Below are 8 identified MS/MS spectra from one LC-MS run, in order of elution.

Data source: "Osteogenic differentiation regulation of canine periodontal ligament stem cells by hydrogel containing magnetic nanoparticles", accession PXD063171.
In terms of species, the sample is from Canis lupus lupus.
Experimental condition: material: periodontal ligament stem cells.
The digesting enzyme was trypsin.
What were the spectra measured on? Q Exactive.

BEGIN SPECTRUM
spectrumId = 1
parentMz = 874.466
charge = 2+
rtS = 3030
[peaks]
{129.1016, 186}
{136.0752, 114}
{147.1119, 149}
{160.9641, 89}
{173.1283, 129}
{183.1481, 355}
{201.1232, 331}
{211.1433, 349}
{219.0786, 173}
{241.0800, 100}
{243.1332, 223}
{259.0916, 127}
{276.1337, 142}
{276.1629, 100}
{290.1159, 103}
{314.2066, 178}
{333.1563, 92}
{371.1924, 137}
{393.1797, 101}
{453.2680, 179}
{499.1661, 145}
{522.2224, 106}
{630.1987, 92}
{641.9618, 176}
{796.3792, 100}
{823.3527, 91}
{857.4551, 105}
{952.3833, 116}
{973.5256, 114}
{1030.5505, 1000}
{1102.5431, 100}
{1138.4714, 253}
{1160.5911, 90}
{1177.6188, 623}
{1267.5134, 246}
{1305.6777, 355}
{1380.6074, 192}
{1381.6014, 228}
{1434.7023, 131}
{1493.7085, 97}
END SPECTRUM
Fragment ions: y(2)+ +TR at 276.1629; y(9)+ at 973.5256; y(10)+ +G at 1030.5505; y(11)+ +F at 1177.6188; y(12)+ +Q at 1305.6777; b(2)+ +SL at 201.1232; b(3)+ +L at 314.2066; y(11)-NH3+ at 1160.5911; a(2)+ at 173.1283; int PL-CO at 183.1481; int PL at 211.1433; int LE at 243.1332; int QF at 276.1337; int QFG at 333.1563; int LEQ at 371.1924
Possible identities:
- SLLEQFGVPLTGTETR - 90%
Mods: none
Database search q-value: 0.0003

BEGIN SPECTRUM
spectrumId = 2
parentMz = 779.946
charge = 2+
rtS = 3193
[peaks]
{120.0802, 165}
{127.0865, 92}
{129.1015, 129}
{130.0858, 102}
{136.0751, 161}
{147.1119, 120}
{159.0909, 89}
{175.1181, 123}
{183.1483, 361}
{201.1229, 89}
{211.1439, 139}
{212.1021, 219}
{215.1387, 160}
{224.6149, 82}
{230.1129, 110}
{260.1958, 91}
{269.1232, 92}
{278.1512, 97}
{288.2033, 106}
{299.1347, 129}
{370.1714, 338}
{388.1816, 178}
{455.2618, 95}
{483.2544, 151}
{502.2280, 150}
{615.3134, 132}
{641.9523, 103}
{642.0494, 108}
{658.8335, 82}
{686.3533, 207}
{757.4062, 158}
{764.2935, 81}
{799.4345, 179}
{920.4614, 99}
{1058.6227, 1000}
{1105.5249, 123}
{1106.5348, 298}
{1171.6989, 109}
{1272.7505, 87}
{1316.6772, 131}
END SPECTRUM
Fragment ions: y(1)+ +K at 147.1119; y(2)+ +L at 260.1958; y(9)+ at 1058.6227; y(10)+ +L at 1171.6989; y(11)+ +T at 1272.7505; b(4)+ at 388.1816; y(1)-H2O+ at 129.1015; y(1)-NH3+ at 130.0858; b(3)-H2O+ at 269.1232; b(4)-H2O+ at 370.1714; b(5)-H2O+ at 483.2544; int PFQE at 502.2280; int PFQEI at 615.3134; imm(F) at 120.0802
Possible identities:
- ASQTLPFQEIALLK - 90%
Mods: none
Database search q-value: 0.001

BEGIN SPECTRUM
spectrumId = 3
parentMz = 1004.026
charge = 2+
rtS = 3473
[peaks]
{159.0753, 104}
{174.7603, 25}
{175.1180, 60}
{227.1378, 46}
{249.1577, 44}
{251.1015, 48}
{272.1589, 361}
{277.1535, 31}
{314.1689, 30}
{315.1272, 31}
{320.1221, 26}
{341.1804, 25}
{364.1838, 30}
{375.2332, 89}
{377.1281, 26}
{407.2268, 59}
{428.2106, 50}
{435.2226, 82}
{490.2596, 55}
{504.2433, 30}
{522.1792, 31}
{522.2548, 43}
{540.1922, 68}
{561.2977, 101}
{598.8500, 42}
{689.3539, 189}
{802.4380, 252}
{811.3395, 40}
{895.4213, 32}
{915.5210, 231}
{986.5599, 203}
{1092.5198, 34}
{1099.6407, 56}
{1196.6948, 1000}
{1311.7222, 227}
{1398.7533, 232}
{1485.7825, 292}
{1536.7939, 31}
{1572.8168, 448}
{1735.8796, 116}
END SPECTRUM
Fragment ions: y(1)+ +R at 175.1180; y(3)+ +TV at 375.2332; y(4)+ +D at 490.2596; y(5)+ +A at 561.2977; y(6)+ +Q at 689.3539; y(7)+ +L at 802.4380; y(8)+ +L at 915.5210; y(9)+ +A at 986.5599; y(10)+ +L at 1099.6407; y(11)+ +P at 1196.6948; y(11)++ at 598.8500; y(12)+ +D at 1311.7222; y(13)+ +S at 1398.7533; y(14)+ +S at 1485.7825; y(15)+ +S at 1572.8168; y(16)+ +Y at 1735.8796; b(2)+ +SA at 159.0753; b(3)+ +L at 272.1589; b(4)+ +Y at 435.2226; b(5)+ +S at 522.2548; b(8)+ +SSD at 811.3395; b(11)+ +PLA at 1092.5198; b(5)-H2O+ at 504.2433; a(4)+ at 407.2268; int LY-CO at 249.1577; int YS at 251.1015; int LY at 277.1535; int QAD at 315.1272; int LYS at 364.1838; int SSSD at 377.1281; int LQAD at 428.2106
Possible identities:
- SALYSSSDPLALLQADTVR - 99%
Mods: none
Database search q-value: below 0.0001

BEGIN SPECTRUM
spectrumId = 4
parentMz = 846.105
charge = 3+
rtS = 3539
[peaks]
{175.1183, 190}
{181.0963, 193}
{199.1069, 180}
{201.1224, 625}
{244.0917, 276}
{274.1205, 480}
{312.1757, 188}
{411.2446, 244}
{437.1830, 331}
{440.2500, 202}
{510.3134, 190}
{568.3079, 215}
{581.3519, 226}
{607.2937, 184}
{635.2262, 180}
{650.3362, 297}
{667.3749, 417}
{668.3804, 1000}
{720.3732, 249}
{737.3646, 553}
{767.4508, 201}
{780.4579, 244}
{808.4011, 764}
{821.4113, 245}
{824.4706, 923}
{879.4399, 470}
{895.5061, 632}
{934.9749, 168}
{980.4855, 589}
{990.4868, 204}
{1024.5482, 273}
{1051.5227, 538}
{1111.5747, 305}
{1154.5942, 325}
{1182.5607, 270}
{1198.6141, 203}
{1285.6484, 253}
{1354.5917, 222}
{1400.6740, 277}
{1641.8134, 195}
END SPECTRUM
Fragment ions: y(1)+ +R at 175.1183; y(2)+ +H at 312.1757; y(3)+ +V at 411.2446; y(4)+ +V at 510.3134; y(5)+ +A at 581.3519; y(6)+ +S at 668.3804; y(7)+ +V at 767.4508; y(8)+ +G at 824.4706; y(10)+ +EA at 1024.5482; y(11)+ +S at 1111.5747; y(12)+ +S at 1198.6141; y(13)+ +S at 1285.6484; y(14)+ +D at 1400.6740; y(16)++ +LQ at 821.4113; y(18)++ +QV at 934.9749; y(22)++ at 1154.5942; y(19)-NH3++ at 990.4868; a(2)+ at 201.1224; int PT-H2O at 181.0963; int PT at 199.1069; int QD at 244.0917; int PTLQ at 440.2500; int PTLQQ at 568.3079; int PTLQQV at 667.3749
Possible identities:
- DLPTLQQVLQDSSSEAGVSAVVHR - 99%
Mods: none
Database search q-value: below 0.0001

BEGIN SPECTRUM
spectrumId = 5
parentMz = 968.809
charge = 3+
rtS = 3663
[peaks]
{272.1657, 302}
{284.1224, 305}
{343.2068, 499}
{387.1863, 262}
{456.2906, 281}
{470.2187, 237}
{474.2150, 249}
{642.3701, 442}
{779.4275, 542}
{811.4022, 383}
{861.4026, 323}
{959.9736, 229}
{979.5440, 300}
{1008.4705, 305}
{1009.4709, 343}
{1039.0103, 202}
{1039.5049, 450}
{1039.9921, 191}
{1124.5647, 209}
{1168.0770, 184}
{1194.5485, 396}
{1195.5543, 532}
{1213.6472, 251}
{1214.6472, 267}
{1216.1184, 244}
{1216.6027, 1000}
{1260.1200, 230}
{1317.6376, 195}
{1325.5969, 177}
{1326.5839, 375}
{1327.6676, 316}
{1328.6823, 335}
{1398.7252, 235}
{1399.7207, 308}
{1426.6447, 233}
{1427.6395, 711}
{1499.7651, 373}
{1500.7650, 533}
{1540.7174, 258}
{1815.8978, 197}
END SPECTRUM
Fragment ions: y(3)+ +APR at 343.2068; y(4)+ +I at 456.2906; y(5)+ +W at 642.3701; y(6)+ +H at 779.4275; y(8)+ +TV at 979.5440; y(10)+ +SF at 1213.6472; y(11)+ +N at 1327.6676; y(12)+ +A at 1398.7252; y(13)+ +T at 1499.7651; y(18)++ at 1039.0103; y(22)++ at 1216.1184; b(4)+ at 387.1863; b(5)+ +S at 474.2150; y(18)++ isotope at 1039.5049; y(10)+ isotope at 1214.6472; y(11)+ isotope at 1328.6823; y(12)+ isotope at 1399.7207; y(13)+ isotope at 1500.7650
Possible identities:
- TGLDSPSGIDFSDITANSFTVHWIAPR - 99%
Mods: none
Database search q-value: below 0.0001

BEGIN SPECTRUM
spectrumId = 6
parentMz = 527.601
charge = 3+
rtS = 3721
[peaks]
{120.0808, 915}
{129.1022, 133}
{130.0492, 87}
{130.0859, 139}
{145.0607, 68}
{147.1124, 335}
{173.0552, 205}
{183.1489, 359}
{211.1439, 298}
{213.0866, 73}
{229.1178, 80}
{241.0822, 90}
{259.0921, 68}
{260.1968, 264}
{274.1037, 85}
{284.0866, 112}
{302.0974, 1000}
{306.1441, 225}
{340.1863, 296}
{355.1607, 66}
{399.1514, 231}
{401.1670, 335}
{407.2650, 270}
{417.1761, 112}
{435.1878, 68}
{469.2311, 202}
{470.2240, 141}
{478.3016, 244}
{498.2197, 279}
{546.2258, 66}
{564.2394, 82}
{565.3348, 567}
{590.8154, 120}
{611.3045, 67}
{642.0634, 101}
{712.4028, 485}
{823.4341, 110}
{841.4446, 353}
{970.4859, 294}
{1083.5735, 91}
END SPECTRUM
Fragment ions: y(1)+ +K at 147.1124; y(2)+ +I at 260.1968; y(3)+ +F at 407.2650; y(4)+ +A at 478.3016; y(5)+ +S at 565.3348; y(6)+ +F at 712.4028; y(7)+ +E at 841.4446; y(8)+ +E at 970.4859; y(9)+ +L at 1083.5735; y(10)++ +P at 590.8154; b(2)+ +DG at 173.0552; b(3)+ +E at 302.0974; b(4)+ +V at 401.1670; b(5)+ +P at 498.2197; b(6)+ +L at 611.3045; y(1)-H2O+ at 129.1022; y(1)-NH3+ at 130.0859; y(7)-H2O+ at 823.4341; b(3)-H2O+ at 284.0866; a(2)+ at 145.0607; a(3)+ at 274.1037; a(5)+ at 470.2240; int PL-CO at 183.1489; int PL at 211.1439; int EV at 229.1178; int EE-H2O at 241.0822; int EE at 259.0921; int FSA at 306.1441; int PLE at 340.1863; int EFSA at 435.1878; int PLEE at 469.2311; imm(F) at 120.0808
Possible identities:
- DGEVPLEEFSAFIK - 99%
Mods: none
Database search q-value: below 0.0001

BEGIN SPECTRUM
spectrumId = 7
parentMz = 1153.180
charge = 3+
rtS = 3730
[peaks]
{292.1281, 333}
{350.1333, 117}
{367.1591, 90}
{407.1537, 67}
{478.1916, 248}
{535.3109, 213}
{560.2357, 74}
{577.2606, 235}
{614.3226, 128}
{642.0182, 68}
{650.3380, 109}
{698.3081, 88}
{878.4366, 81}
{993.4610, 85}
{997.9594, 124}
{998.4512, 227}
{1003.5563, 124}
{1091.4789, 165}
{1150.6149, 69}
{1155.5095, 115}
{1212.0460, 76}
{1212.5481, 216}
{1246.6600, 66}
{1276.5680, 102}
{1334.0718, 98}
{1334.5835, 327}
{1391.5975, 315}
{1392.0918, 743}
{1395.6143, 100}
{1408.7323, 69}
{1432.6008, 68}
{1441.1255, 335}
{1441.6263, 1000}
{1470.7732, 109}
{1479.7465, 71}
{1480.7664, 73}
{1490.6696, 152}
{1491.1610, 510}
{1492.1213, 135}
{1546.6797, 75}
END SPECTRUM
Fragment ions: y(4)+ at 535.3109; y(5)+ +D at 650.3380; y(7)+ +ID at 878.4366; y(8)+ +D at 993.4610; y(12)+ at 1395.6143; y(12)++ at 698.3081; y(17)++ at 997.9594; y(20)++ +EAD at 1155.5095; y(21)++ +I at 1212.0460; y(22)++ +E at 1276.5680; y(23)++ +D at 1334.0718; y(24)++ +D at 1391.5975; y(25)++ +V at 1441.1255; y(26)++ +V at 1490.6696; b(3)+ +ADY at 350.1333; b(4)+ +Q at 478.1916; b(5)+ +V at 577.2606; y(9)-NH3+ at 1091.4789; y(25)-NH3++ at 1432.6008; b(5)-NH3+ at 560.2357; int DYQ at 407.1537; y(21)++ isotope at 1212.5481; y(24)++ isotope at 1392.0918; y(25)++ isotope at 1441.6263; y(26)++ isotope at 1491.1610
Possible identities:
- ADYQVVDDEIEADLEEIDASEDDIDDGFRR - 90%
Mods: none
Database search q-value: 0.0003

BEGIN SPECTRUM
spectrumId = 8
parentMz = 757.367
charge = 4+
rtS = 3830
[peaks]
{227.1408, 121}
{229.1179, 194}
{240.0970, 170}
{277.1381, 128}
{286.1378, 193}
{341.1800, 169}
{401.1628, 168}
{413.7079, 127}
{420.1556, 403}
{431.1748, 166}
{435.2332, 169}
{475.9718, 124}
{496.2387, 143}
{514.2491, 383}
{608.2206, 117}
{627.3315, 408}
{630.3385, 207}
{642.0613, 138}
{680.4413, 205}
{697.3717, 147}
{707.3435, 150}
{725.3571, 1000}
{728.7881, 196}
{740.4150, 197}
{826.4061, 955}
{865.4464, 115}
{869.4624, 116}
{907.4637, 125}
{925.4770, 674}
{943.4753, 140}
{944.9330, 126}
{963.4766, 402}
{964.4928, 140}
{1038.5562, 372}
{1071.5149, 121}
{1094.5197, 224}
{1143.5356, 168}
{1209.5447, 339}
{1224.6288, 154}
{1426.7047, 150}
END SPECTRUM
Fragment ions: y(6)+ at 725.3571; y(7)+ +T at 826.4061; y(7)++ at 413.7079; y(8)+ +V at 925.4770; y(9)+ +L at 1038.5562; y(10)+ +W at 1224.6288; y(12)+ +SD at 1426.7047; b(3)+ +IGD at 286.1378; b(5)+ +LD at 514.2491; b(6)+ +L at 627.3315; b(7)+ +L at 740.4150; b(8)+ +E at 869.4624; y(6)-H2O+ at 707.3435; y(8)-H2O+ at 907.4637; b(5)-H2O+ at 496.2387; b(10)-H2O+ at 1094.5197; int DL at 229.1179; int DLSD at 431.1748
Possible identities:
- IGDLDLLEQDEMDLSDWLVTPQESHK - 90%
Mods: none
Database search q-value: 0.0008